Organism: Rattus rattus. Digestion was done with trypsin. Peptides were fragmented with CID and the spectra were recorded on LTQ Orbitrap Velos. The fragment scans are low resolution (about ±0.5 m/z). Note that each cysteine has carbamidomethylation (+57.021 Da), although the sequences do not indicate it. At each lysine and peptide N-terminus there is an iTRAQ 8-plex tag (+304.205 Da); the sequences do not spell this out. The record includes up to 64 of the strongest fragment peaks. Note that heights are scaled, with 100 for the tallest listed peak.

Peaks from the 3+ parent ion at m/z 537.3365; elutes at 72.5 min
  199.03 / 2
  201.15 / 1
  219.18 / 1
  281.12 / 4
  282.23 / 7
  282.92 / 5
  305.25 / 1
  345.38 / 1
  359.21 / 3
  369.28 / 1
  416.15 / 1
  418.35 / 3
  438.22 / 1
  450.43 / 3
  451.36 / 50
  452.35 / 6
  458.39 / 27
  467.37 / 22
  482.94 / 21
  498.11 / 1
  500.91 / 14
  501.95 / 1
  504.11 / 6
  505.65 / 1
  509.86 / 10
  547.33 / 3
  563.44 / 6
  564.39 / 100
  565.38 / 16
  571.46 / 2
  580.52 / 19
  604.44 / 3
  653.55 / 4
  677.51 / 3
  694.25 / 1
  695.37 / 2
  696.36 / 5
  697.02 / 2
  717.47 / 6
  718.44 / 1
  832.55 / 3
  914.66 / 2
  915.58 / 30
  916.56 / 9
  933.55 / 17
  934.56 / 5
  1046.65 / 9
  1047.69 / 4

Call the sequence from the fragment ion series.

Precursor neutral mass is 1608.988 Da (m/z 537.3365, charge state 3+).

y series, C-terminal end first, starting from the mass of water plus a proton (19.018):
y1 451.36: +432.34 = K(+304.21)
y2 564.39: +113.03 = L/I
y3 677.51: +113.12 = L/I
MH+ - last y ion: 932.48 = an unresolved gap

b series | from N-terminus | start H+ (1.007):
b1 418.35: +417.34 = L/I with the terminal +304.21
b2 547.33: +128.98 = E
b3 604.44: +57.11 = G
b4 717.47: +113.03 = L/I
b5 832.55: +115.08 = D
b6 933.55: +101.00 = T
b7 1046.65: +113.10 = L/I
From the final b ion to the whole peptide (MH+ minus water): 545.33 = a gap that may be K(+304.21) + L/I (this step gives no order)

Spectrum assigned to LEGIDTILK (calc. 1608.991 Da). Telling L from I takes more than these masses.

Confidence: 0.99
Explained peaks: 282.92 is y2²⁺; 359.21 is b4²⁺; 418.35 is b1; 451.36 is y1; 452.35 is y1 M+1; 458.39 is b6-H2O²⁺; 467.37 is b6²⁺; 504.11 is y6²⁺; 547.33 is b2; 564.39 is y2; 565.38 is y2 M+1; 571.46 is b8-H2O²⁺; 580.52 is b8²⁺; 604.44 is b3; 677.51 is y3; 717.47 is b4; 718.44 is b4 M+1; 832.55 is b5; 915.58 is b6-H2O; 916.56 is b6-H2O M+1; 933.55 is b6; 934.56 is b6 M+1; 1046.65 is b7; 1047.69 is b7 M+1